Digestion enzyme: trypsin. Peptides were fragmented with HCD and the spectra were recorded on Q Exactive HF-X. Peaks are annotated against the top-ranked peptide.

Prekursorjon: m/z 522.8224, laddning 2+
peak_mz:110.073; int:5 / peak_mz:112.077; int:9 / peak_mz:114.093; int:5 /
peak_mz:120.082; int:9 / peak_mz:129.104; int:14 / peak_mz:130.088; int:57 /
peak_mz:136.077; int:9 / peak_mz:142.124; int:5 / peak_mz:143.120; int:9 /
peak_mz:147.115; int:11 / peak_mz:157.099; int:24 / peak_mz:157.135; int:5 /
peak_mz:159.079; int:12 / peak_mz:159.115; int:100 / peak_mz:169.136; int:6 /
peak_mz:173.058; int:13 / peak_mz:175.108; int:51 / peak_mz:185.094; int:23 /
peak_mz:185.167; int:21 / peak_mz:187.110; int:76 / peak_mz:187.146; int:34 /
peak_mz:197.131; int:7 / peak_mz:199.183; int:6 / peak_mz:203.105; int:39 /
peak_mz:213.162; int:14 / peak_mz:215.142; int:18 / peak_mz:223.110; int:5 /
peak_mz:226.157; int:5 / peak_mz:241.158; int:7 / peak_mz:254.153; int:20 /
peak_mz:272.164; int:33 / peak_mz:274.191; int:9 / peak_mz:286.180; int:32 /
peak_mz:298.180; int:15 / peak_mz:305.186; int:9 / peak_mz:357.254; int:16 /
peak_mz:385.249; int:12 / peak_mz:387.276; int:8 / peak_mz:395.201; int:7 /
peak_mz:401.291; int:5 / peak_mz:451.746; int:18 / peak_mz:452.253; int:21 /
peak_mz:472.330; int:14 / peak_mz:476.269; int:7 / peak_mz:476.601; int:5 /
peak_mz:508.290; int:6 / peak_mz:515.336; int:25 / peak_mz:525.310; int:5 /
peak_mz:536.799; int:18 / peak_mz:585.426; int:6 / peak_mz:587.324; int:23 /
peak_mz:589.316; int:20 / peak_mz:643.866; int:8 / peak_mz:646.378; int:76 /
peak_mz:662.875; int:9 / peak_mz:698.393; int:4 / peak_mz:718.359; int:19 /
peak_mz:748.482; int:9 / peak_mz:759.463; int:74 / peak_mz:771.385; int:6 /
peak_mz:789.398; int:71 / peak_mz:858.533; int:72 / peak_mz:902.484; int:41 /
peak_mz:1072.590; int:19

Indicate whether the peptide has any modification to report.
No reportable modification.

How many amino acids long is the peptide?
Its length is 9 residues.

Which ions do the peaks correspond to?
159.115 (a(2)), 187.110 (b(2)), 274.191 (y(2)), 286.180 (b(3)), 387.276 (y(3)), 515.336 (y(4)), 646.378 (y(5)), 759.463 (y(6)), 858.533 (y(7))

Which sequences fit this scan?
SVVLMQLVR (high, 99%)

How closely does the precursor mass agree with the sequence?
The calculated m/z is 522.8153, so the error is +13.5 ppm.

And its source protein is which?
DUF2075 domain-containing protein (KII88_03155, A0AB35FY09, Leuconostoc gelidum), residues 52 to 60; number of other genes with the same peptide: 2.